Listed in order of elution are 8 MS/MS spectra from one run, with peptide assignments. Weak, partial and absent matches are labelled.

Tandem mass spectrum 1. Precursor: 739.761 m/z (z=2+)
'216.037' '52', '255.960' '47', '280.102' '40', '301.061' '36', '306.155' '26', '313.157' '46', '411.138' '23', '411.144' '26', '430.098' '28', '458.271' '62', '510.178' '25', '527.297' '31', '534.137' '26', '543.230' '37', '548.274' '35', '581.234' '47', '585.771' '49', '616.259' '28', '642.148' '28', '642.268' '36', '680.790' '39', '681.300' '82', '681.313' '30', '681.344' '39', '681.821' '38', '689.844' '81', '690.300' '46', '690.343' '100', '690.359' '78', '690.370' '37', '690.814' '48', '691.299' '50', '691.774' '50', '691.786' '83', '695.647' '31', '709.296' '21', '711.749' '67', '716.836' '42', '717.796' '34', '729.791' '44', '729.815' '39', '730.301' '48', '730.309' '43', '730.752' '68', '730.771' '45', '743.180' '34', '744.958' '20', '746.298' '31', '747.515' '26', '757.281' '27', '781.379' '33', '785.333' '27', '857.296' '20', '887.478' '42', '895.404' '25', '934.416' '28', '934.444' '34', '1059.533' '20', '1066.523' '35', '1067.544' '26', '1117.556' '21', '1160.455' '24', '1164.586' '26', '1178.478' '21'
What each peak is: [(301.061, "b2+"), (430.098, "b3+"), (642.148, "b5-H2O+"), (730.752, "parent-H2O++"), (1160.455, "y9-H2O+"), (1178.478, "y9+")]
Best match: GY[Phospho]EDDDY[Phospho]VSKK (toss-up, 55%) or GY[Phospho]EDDDYVS[Phospho]KK (long shot, 5%) or something unlisted (toss-up, 40%)
Same sequence; the site is what is uncertain.

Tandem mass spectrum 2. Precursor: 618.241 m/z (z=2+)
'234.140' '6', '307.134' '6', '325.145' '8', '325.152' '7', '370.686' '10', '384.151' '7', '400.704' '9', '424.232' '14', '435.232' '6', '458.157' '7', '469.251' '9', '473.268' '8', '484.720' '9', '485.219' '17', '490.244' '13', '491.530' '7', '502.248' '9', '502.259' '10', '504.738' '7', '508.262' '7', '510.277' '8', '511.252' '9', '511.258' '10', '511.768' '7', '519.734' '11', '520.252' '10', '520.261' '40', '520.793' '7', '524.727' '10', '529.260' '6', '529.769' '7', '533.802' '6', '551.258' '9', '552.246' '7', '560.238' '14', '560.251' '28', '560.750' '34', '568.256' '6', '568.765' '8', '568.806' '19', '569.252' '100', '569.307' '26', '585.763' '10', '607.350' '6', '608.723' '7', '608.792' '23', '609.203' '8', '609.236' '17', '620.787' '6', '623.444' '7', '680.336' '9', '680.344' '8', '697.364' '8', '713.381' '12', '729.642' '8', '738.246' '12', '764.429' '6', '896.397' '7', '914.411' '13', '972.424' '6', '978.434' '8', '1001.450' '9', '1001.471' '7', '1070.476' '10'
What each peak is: [(458.157, "y4+"), (473.268, "y5-H3PO4+"), (569.252, "parent-H3PO4++"), (609.236, "parent-H2O++"), (680.336, "b7-H3PO4+")]
Best match: HS[Phospho]SSVSLSS[Phospho]GK (long shot, 15%) or HSSSVS[Phospho]LSS[Phospho]GK (long shot, 10%) or HS[Phospho]SSVSLS[Phospho]SGK (long shot, 10%) or HSSSVS[Phospho]LS[Phospho]SGK (long shot, 5%) or something unlisted (toss-up, 60%)
Same sequence; the site is what is uncertain.

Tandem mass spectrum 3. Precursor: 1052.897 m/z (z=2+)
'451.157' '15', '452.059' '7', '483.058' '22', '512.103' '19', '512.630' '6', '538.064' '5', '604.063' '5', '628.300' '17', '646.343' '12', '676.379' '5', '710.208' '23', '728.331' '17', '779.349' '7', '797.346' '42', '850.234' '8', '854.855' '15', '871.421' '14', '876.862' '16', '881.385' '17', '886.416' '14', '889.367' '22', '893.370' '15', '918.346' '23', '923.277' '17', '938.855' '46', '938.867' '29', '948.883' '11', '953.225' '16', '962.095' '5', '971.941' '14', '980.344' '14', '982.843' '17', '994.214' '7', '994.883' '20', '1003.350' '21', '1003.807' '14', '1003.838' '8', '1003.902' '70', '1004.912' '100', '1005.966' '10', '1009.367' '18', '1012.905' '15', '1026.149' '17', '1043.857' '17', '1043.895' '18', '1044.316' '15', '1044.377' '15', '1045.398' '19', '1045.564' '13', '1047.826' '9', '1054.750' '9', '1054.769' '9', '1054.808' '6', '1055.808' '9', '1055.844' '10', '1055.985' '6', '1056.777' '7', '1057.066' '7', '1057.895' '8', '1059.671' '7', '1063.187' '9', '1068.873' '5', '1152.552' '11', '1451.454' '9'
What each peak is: [(512.103, "b4+"), (628.300, "y5-NH3+"), (710.208, "b6+"), (797.346, "y13++"), (854.855, "y14++"), (889.367, "y15-H3PO4++"), (953.225, "b7+"), (1003.902, "parent-H3PO4++"), (1043.895, "parent-H2O++"), (1044.377, "parent-NH3++"), (1152.552, "y10+")]
Best match: NDS[Phospho]DPTY[Phospho]GQQGHPNTWK (very likely, 85%) or something unlisted (long shot, 15%)
Formula: C83H119N25O36P2 | Matched intensity: 26% | Order taken from the database: N1-S3, P5-T6, G8-K17

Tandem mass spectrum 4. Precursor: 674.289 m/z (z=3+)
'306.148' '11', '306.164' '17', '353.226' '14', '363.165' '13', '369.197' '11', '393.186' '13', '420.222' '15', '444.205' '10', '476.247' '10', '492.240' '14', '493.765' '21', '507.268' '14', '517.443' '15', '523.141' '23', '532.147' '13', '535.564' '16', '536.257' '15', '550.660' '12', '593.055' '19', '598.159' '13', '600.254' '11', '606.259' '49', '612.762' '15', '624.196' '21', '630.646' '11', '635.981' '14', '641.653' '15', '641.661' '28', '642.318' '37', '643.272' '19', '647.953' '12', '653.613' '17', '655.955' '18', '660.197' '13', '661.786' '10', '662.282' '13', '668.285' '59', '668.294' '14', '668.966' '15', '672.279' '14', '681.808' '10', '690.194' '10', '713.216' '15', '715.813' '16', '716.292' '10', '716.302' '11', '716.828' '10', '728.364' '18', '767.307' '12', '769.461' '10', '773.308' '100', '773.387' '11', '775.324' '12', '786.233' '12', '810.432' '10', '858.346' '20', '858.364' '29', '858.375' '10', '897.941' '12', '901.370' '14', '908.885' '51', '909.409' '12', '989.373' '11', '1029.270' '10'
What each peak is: [(306.148, "b3+"), (363.165, "b4+"), (420.222, "y7-NH3++"), (476.247, "b5+"), (606.259, "y9-NH3++"), (668.285, "parent-H2O+++"), (672.279, "y10++"), (728.364, "y6+"), (773.308, "y12++"), (775.324, "b8-H2O+"), (858.364, "y14++"), (908.885, "y15++")]
Best match: GFTGIDSDY[Phospho]EKPETPER (very likely, 90%)
Formula: C84H126N21O35P | Matched intensity: 34% | Order taken from the database: G1-F2, D6-S7, D8-K11, P12-R17

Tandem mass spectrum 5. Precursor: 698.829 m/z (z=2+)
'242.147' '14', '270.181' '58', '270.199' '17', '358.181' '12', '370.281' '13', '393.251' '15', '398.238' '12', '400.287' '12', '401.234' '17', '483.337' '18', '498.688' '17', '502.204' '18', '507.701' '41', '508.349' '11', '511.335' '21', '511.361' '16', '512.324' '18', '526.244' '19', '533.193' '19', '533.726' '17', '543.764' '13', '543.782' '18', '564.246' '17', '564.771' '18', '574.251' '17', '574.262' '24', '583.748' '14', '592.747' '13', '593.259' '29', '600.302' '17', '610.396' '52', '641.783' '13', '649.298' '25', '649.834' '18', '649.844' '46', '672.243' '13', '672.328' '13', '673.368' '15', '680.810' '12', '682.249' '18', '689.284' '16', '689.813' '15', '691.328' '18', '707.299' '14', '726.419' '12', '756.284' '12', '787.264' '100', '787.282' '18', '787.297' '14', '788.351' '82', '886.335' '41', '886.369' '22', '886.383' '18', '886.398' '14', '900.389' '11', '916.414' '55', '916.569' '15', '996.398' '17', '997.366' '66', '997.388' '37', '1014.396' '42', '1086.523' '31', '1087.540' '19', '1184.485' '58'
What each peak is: [(270.181, "b3+"), (358.181, "y4-H3PO4+"), (498.688, "y9-H2O++"), (507.701, "y9++"), (511.335, "b5+"), (543.764, "y11-H3PO4++"), (564.246, "y10++"), (574.262, "y6-H3PO4+"), (583.748, "y11-H2O++"), (592.747, "y11++"), (600.302, "y12-H3PO4++"), (610.396, "b6+"), (649.298, "y12++"), (649.834, "parent-H3PO4++"), (672.243, "y6+"), (689.284, "y7-H3PO4+"), (689.813, "parent-H2O++"), (787.264, "y7+"), (788.351, "y8-H3PO4+"), (886.335, "y8+"), (916.414, "y9-H3PO4+"), (996.398, "y9-H2O+"), (997.366, "y9-NH3+"), (1014.396, "y9+"), (1086.523, "y11-H3PO4+"), (1184.485, "y11+")]
Best match: VLGIQVDTDGS[Phospho]GR (very likely, 90%) or VLGIQVDT[Phospho]DGSGR (long shot, 10%)
Same sequence; the site is what is uncertain.
Formula: C54H94N17O24P | Matched intensity: 57% | Order taken from the database: T8-R13

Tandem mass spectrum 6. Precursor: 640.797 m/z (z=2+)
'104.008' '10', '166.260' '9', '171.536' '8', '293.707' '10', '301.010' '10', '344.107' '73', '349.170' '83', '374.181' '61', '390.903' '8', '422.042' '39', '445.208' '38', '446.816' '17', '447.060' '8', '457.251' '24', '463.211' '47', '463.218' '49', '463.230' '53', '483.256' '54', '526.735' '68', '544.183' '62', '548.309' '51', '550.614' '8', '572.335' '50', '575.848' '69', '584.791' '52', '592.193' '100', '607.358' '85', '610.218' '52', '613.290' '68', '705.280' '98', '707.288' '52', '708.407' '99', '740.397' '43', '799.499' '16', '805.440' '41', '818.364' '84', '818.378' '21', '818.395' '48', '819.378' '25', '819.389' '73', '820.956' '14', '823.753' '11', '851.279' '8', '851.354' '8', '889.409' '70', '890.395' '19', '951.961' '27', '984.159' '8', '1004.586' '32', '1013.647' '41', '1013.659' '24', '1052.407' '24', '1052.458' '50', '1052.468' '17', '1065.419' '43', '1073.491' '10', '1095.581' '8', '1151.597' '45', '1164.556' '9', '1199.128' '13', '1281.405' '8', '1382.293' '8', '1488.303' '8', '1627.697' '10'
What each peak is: [(349.170, "y3+"), (445.208, "y7++"), (463.218, "b4+"), (526.735, "y8++"), (592.193, "y4+"), (705.280, "y5+"), (818.364, "y6+"), (889.409, "y7+"), (1052.468, "y8+")]
Best match: EVYALLY[Phospho]SDK (near certain, 99%)
Formula: C56H86N11O21P | Matched intensity: 25% | Order taken from the database: E1-V2, S8-K10

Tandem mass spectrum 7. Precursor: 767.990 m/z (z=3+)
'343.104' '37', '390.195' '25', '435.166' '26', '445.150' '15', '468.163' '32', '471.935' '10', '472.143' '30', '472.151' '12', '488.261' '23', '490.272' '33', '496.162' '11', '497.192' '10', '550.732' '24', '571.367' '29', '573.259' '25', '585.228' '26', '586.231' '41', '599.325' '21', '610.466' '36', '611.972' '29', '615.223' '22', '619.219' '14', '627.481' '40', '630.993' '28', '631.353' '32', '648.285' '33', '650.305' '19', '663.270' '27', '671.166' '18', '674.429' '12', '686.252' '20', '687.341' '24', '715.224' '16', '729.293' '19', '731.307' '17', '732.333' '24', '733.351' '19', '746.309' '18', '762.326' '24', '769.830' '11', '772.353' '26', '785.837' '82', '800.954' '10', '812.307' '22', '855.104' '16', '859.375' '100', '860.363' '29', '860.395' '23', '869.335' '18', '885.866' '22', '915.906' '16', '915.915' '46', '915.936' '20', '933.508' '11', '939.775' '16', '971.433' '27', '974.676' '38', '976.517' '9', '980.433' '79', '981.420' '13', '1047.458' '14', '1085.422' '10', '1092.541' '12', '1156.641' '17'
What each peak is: [(343.104, "b2+"), (435.166, "y7++"), (472.151, "b3+"), (585.228, "b4+"), (663.270, "y13-H2O++"), (729.293, "y14++"), (762.326, "parent-NH3+++"), (785.837, "y15++"), (812.307, "y6+"), (859.375, "y16++"), (869.335, "y7+"), (915.915, "y17++"), (971.433, "y18-H2O++"), (980.433, "y18++")]
Best match: Y[Phospho]VELFLNSTAGASGGAY[Phospho]EHR (very likely, 90%)
Formula: C95H142N26O37P2 | Matched intensity: 34% | Order taken from the database: Y1-V2, N7-S13, G15-R20

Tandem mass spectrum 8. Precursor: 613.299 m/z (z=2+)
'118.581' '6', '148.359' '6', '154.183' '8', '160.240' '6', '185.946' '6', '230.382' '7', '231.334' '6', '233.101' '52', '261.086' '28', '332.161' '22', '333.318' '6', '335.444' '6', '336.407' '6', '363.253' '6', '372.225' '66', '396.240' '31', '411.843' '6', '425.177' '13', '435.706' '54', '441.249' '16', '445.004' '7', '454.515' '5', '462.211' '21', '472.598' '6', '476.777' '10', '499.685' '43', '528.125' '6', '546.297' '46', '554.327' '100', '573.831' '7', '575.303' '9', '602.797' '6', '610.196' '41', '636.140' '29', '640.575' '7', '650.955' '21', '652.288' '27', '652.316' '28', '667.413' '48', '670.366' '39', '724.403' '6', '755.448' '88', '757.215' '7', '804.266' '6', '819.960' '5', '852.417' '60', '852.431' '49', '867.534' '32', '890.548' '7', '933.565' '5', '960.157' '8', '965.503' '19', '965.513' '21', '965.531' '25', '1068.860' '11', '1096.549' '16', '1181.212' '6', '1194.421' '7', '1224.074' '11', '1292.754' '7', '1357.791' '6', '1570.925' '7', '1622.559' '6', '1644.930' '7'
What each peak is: [(261.086, "b2+"), (332.161, "int(MIS)"), (372.225, "y3+"), (441.249, "y4-H3PO4+"), (554.327, "y5-H3PO4+"), (652.316, "y5+"), (667.413, "y6-H3PO4+"), (852.417, "y7+"), (867.534, "y8-H3PO4+"), (965.503, "y8+"), (1096.549, "y9+")]
Best match: EMISLLS[Phospho]PQK (near certain, 99%)
Formula: C50H89N12O19PS | Matched intensity: 34% | Order taken from the database: S4-L5, L6-S7, P8-K10

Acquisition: Organism(s): Homo sapiens. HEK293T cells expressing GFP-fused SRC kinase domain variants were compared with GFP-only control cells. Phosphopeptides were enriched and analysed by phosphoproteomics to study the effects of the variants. Recorded for this sample: strain: HEK293T; material: cell lysate; extract: TiO2 phosphopeptide enrichment. Digestion enzyme: trypsin.